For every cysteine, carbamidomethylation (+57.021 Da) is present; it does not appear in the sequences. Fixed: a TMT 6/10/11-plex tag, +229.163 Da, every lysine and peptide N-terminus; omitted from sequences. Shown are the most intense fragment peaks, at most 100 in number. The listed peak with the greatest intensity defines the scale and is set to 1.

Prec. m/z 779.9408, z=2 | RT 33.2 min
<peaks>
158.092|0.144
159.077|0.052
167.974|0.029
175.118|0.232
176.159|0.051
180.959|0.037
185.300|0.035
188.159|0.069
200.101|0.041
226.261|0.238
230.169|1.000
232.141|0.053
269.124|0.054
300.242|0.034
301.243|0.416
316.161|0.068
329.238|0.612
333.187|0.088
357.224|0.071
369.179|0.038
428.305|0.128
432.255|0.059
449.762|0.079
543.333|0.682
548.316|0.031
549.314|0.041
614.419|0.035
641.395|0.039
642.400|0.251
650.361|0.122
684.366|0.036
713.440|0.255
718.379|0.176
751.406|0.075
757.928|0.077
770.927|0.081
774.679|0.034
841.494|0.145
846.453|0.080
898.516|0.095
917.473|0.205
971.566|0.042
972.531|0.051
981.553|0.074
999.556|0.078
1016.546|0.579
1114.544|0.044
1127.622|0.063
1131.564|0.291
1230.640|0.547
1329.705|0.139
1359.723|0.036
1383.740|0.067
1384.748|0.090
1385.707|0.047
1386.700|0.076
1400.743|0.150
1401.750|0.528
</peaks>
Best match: VVDVAQGTQVTGR
Probability correct: 0.99
PTMs: only the fixed ones; Elemental formula: C63[13C]4H116N19[15N]O22; Error: -0.5 ppm; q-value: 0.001; Protein match: Proliferation-associated protein 2G4 (PA2G4, Q9UQ80); Protein's organism: Homo sapiens; Measured neutral mass: 1557.867 Da; Cleavage: one end was not made by the enzyme
Marked peaks: 175.118 = y1, 232.141 = y2, 333.187 = y3, 432.255 = y4, 718.379 = y7, 917.473 = y9, 1016.546 = y10, 1131.564 = y11, 1230.640 = y12, 329.238 = b1, 428.305 = b2, 543.333 = b3, 642.400 = b4, 713.440 = b5, 841.494 = b6, 898.516 = b7, 999.556 = b8, 1127.622 = b9, 1384.748 = b12, 158.092 = y1-17, 316.161 = y3-17, 1114.544 = y11-17, 981.553 = b8-18, 301.243 = a1, 971.566 = a8, 770.927 = parent-18^2, 159.077 = internal GT, 200.101 = internal AQ, 230.169 = cleaved tag

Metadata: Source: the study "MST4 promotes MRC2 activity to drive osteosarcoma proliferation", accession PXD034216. Sample source (organism): Homo sapiens. Experimental condition: strain: SaOS-2; material: osteosarcoma cells; tmt mix: MST4 overexpression and empty vector control, three replicates each. Digested with trypsin. These are HCD spectra acquired on Orbitrap Fusion.